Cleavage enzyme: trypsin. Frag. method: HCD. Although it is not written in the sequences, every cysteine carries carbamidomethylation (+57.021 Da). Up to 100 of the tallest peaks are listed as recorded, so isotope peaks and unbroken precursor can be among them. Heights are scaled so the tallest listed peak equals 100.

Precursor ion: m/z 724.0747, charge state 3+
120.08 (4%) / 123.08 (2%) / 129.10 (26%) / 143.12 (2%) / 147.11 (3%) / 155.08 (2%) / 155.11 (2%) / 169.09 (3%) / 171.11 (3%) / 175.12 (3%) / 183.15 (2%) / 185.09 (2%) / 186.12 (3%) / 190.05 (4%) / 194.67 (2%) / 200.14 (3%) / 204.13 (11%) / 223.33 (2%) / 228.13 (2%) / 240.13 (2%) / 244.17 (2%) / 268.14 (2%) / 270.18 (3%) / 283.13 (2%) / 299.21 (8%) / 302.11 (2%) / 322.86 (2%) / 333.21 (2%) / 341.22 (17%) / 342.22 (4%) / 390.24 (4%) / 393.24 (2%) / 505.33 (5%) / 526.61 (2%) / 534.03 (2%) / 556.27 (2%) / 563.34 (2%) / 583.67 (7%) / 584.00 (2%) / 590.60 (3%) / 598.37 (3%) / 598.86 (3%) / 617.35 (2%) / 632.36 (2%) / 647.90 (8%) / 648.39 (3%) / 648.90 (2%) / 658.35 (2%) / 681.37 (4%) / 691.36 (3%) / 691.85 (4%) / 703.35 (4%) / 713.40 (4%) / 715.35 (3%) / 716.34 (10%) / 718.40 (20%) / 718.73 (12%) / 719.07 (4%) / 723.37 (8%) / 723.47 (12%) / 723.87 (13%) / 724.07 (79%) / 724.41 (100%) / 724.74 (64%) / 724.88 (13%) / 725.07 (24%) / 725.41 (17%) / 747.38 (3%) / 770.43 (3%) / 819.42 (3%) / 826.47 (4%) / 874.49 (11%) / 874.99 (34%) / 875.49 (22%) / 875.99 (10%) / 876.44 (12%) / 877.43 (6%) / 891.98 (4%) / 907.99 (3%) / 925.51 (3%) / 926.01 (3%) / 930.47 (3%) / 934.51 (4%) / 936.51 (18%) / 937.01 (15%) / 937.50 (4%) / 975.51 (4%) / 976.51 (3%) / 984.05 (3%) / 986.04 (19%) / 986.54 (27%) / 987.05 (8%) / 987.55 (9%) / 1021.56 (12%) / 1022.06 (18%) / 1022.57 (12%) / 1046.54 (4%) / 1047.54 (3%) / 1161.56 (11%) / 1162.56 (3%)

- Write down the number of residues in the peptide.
  Residues: 22.

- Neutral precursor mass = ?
  Result 2169.202 Da; calc: (m/z − 1.00728) × 3.

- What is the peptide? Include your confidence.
  KAVGGLGKLGKDAVEDLESVGK
Probability: 99%

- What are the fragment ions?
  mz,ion
129.10,y1-H2O
147.11,y1
186.12,y2-H2O
200.14,b2
204.13,y2
299.21,b3
390.24,y4
505.33,b11 2+
598.37,b13 2+
598.86,b13 2+ M+1
632.36,y6
647.90,b14 2+
681.37,y21 3+
718.40,precursor-NH3 3+
718.73,precursor-NH3 3+ M+1
719.07,precursor-NH3 3+ M+2
724.07,precursor 3+
724.41,precursor 3+ M+1
724.74,precursor 3+ M+2
725.07,precursor 3+ M+3
747.38,y7
826.47,b17 2+
876.44,y8
907.99,y18 2+
925.51,b19-H2O 2+
926.01,b19-H2O 2+ M+1
934.51,b19 2+
936.51,y19 2+
937.01,y19 2+ M+1
937.50,y19 2+ M+2
975.51,y9
976.51,y9 M+1
984.05,b20 2+
986.04,y20 2+
986.54,y20 2+ M+1
987.05,y20 2+ M+2
987.55,y20 2+ M+3
1021.56,y21 2+
1022.06,y21 2+ M+1
1022.57,y21 2+ M+2
1046.54,y10
1047.54,y10 M+1
1161.56,y11
1162.56,y11 M+1